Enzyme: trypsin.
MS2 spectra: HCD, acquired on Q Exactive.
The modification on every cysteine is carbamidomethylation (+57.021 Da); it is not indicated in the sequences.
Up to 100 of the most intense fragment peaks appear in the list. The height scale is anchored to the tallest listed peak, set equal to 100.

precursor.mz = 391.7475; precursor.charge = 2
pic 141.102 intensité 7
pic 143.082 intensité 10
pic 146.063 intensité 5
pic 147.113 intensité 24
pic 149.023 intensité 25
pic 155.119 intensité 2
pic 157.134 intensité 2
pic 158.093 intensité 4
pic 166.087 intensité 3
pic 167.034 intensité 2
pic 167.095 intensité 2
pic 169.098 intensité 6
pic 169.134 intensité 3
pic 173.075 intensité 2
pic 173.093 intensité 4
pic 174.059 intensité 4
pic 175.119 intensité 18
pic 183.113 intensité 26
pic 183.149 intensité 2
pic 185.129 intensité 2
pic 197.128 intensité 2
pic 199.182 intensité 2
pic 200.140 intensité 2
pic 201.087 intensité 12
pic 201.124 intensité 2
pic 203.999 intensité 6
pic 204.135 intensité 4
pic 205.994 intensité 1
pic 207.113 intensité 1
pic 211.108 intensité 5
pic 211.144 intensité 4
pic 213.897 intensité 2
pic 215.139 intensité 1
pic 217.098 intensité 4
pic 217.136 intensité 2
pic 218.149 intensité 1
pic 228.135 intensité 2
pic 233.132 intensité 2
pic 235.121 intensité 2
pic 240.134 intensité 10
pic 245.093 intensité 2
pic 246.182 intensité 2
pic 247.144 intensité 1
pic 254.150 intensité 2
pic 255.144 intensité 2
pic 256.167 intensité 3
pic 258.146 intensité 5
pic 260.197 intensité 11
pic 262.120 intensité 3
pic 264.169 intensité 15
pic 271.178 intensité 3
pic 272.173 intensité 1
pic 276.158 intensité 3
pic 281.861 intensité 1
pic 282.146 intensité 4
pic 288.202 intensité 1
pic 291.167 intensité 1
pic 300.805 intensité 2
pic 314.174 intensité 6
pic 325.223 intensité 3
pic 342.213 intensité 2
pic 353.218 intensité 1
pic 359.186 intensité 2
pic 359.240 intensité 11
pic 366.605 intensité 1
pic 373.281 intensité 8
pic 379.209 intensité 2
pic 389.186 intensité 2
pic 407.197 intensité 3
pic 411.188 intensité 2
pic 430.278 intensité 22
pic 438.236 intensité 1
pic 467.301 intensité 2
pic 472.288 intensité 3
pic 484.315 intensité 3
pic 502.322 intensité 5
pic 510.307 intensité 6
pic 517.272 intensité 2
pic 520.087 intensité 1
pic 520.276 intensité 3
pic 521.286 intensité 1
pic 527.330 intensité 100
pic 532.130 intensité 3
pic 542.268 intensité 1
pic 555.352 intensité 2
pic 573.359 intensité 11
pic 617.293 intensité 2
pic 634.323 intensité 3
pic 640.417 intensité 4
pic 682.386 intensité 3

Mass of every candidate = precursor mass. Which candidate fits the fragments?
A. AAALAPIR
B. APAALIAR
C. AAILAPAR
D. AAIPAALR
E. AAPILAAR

Result: D, AAIPAALR. The b and y ion matches total 4 for A, 4 for B, 6 for C, 10 for D and 6 for E.

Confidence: 0.98
Matched peaks: 527.330 y5; 430.278 y4; 175.119 y1; 264.169 y5++; 359.240 y3; 240.134 internal-PAA; 143.082 b2; 510.307 y5-NH3; 158.093 y1-NH3; 640.417 y6; 256.167 b3; 325.223 a4; 271.178 y2-NH3; 342.213 y3-NH3; 288.202 y2; 353.218 b4